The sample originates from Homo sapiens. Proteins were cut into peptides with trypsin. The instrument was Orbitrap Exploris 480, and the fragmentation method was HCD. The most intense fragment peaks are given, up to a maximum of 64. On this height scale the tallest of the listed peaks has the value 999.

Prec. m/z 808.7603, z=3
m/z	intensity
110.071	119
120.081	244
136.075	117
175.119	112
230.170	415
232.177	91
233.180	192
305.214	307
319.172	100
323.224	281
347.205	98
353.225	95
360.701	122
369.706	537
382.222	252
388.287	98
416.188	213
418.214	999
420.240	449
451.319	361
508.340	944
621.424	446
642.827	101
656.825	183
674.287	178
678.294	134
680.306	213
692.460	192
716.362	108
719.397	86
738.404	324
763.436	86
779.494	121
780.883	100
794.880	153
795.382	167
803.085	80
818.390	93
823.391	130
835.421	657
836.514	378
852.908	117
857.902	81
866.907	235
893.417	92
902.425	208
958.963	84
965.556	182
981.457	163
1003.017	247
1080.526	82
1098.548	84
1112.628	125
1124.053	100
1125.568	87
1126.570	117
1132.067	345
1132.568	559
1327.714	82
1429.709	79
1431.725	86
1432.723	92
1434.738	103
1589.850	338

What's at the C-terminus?
Lysine [K].

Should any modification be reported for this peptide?
Yes, modified as follows: a TMTpro tag on the N-terminus and a TMTpro tag on K17.

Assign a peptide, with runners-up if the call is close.
[TMTpro]-DSGRDYVSQFEGSALGK[TMTpro]
Probability: 0.99

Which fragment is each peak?
- 451.319: y1
- 508.340: y2
- 621.424: y3
- 692.460: y4
- 779.494: y5
- 836.514: y6
- 965.556: y7
- 1112.628: y8
- 1327.714: y10
- 1589.850: y12
- 1003.017: y16^2
- 420.240: b1
- 360.701: b4^2
- 835.421: b5
- 418.214: b5^2
- 656.825: b9^2
- 794.880: b11^2
- 823.391: b12^2
- 866.907: b13^2
- 902.425: b14^2
- 958.963: b15^2
- 818.390: b5-NH3
- 981.457: b6-NH3
- 1080.526: b7-NH3
- 857.902: b13-H2O^2
- 893.417: b14-H2O^2
- 803.085: parent-NH3^3
- 416.188: internal SGRD
- 120.081: immonium F
- 136.075: immonium Y
- 305.214: whole tag
- 795.382: b11^2 M+1

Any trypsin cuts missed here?
1, C-terminal to R4.

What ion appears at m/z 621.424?
m/z 621.424 corresponds to y3, i.e. the last 3 residues (LGK), charge 1+.

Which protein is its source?
Apolipoprotein A-I (APOA1, P02647), residues 48 to 64.

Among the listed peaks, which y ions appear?
y1, y2, y3, y4, y5, y6, y7, y8, y10, y12 and y16.